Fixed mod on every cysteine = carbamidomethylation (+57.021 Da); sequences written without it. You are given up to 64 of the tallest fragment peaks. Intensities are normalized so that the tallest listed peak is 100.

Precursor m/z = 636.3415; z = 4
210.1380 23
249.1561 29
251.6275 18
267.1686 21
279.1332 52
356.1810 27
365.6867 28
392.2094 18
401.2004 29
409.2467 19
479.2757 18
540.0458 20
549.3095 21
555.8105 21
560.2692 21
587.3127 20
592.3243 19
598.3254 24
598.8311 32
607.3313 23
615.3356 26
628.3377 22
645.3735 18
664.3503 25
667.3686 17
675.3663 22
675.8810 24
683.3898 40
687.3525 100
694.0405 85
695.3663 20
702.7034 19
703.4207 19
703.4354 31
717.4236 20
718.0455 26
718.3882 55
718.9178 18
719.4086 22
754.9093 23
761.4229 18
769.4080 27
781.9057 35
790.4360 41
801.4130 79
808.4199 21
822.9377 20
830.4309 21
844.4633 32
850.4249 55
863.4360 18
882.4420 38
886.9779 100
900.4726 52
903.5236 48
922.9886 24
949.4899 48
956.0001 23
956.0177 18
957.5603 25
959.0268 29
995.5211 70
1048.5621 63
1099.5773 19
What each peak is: b_16(2+) = 886.9779, b_19(3+) = 694.0405, b_7 = 801.4130, b_8 = 900.4726, y_2 = 279.1332, b_8-H2O = 882.4420, b_14(2+) = 781.9057, b_11-NH3(2+) = 598.8311, b_7(2+) = 401.2004, b_6(2+) = 365.6867, b_3-H2O = 356.1810, y_21(3+) = 769.4080, b_5 = 615.3356, b_11-H2O(2+) = 598.3254, b_12(2+) = 675.8810, b_11(2+) = 607.3313, b_15(2+) = 830.4309, b_4(2+) = 251.6275
ID: HVHQIDAVLLSHPDPLHLGALPY, probability 99%
Mods: none | Precursor mass error: -4.8 ppm | Explained intensity: 35% | Backbone bonds with an ion: 13 of 22 | Cleavage: one end was not made by the enzyme | Stretches of unproven order: H1-V2, H3-Q4, L9-S11, P13-D14, H17-G19, A20-L21, P22-Y23

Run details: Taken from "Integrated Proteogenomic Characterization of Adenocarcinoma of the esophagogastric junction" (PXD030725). The sample was taken from Homo sapiens. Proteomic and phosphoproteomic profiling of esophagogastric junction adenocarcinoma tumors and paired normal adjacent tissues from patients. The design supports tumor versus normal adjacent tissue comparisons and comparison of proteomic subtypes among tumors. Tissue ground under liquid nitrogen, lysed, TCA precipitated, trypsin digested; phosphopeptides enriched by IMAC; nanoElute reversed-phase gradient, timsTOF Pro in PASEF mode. Sample details: material: esophagogastric junction tissue. Protease for the digest: trypsin.